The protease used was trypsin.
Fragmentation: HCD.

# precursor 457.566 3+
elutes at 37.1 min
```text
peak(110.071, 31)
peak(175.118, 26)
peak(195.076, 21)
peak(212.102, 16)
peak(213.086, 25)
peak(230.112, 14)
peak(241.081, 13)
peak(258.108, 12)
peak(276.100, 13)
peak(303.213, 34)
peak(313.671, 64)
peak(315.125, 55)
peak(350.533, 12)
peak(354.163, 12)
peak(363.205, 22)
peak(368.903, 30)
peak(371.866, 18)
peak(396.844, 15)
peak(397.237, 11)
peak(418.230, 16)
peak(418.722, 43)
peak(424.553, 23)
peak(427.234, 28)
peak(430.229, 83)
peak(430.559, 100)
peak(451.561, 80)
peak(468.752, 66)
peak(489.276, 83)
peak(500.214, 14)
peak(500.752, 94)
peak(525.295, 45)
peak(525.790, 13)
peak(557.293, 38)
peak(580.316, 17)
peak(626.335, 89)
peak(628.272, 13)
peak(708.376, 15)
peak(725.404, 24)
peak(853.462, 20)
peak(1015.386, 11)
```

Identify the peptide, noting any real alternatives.
- QELM[Oxidation]QVHGEKR (confidence 0.99)

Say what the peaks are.
ion	m/z
imm(H)	110.071
y1	175.118
a2	230.112
b2-NH3	241.081
b2	258.108
internal M[Oxidation]Q	276.100
y2	303.213
y5(2+)	313.671
b3-NH3	354.163
y6(2+)	363.205
y9(3+)	371.866
y7-H2O(2+)	418.230
y7-NH3(2+)	418.722
y7(2+)	427.234
prec-H2O(3+)	451.561
y8-CH4SO(2+)	468.752
y4	489.276
b4-H2O	500.214
y8(2+)	500.752
y9-CH4SO(2+)	525.295
y9(2+)	557.293
y5	626.335
b5-H2O	628.272
y6-NH3	708.376
y6	725.404
y7	853.462